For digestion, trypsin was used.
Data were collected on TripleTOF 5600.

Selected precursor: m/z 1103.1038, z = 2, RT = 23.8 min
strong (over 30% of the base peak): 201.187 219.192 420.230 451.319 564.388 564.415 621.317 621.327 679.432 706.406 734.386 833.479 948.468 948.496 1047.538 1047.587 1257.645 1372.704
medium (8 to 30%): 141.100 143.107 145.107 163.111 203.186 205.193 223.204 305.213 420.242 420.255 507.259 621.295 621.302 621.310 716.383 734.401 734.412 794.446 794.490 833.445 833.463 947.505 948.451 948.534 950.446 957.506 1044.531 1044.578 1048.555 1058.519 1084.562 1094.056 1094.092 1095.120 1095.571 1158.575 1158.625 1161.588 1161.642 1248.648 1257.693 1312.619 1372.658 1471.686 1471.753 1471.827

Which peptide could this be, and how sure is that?
(+304.21)-DSNIVDVNSYDDLK(+304.21) (firm)

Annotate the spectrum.
305.213 intact tag; 420.242 b_1; 451.319 y_1; 621.317 b_3; 679.432 y_3; 706.406 a_4; 716.383 b_4-H2O; 734.401 b_4; 794.446 y_4; 833.463 b_5; 948.496 b_6; 957.506 y_5; 1094.056 prec-H2O 2+; 1158.575 y_7; 1161.588 b_8; 1248.648 b_9; 1257.645 y_8; 1372.704 y_9; 1471.753 y_10

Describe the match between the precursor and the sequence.
Error in ppm: +23.0 (calculated m/z 1103.0784).

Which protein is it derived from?
proline--tRNA ligase (Ahy_A07g032442, A0A445C6W4), residues 472 to 485.

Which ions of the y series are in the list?
y1, y3, y4, y5, y7, y8, y9 and y10.

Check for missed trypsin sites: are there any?
None.